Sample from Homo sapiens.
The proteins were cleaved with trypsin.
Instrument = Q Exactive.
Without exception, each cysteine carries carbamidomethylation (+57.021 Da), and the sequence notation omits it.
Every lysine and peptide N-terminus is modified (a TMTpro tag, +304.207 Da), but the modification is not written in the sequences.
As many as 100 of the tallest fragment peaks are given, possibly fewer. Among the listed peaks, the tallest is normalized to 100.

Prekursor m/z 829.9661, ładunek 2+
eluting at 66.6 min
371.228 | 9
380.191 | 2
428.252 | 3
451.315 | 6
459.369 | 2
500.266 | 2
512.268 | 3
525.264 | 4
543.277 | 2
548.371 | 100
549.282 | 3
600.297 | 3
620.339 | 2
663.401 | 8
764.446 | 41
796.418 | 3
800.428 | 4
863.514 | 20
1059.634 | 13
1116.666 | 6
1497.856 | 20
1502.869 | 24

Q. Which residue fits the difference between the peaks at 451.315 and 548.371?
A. They sit 97.056 apart, and that matches proline (P) (residue mass 97.053).

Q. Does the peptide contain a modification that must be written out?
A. The answer is no.

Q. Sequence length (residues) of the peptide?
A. It contains 9 residues.

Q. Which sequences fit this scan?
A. YAEQVSEPK [0.98]

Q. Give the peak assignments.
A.
451.32 y1
548.37 y2
764.45 y4
863.51 y5
796.42 b4